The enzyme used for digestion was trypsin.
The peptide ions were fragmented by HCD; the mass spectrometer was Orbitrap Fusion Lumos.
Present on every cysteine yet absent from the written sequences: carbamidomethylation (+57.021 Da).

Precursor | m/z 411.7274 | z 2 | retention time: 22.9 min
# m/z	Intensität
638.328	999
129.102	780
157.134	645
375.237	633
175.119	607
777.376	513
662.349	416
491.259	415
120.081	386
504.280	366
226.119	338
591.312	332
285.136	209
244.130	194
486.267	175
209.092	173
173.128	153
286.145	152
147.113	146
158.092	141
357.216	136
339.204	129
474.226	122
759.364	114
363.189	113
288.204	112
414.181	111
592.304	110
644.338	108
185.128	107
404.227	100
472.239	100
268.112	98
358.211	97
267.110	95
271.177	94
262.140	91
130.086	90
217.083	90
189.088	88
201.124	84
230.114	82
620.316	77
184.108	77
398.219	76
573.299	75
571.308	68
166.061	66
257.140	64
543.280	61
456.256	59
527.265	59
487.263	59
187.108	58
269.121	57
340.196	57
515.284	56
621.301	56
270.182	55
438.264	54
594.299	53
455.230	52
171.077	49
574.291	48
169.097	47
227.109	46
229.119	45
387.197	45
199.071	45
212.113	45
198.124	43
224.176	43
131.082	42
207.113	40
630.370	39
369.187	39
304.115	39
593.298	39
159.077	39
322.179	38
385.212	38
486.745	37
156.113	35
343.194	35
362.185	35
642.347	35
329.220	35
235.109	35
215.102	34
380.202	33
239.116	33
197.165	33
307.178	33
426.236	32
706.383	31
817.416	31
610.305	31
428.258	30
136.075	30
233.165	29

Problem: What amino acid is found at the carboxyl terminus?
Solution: It is arginine (R).

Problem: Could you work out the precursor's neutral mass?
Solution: That works out to 821.440 Da: (m/z − 1.00728) × 2.

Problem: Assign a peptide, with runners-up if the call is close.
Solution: {"AIFSTQR": "strong"}

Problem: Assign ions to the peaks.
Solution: F immonium 120.081, a2+ 157.134, y1-NH3+ 158.092, y1+ 175.119, b2+ 185.128, y3-NH3+ 387.197, y3+ 404.227, y4+ 491.259, y5-H2O+ 620.316, y5-NH3+ 621.301, y5+ 638.328

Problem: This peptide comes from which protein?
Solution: Glycogen [starch] synthase, liver (Gys2, Q8VCB3), residues 431 to 437.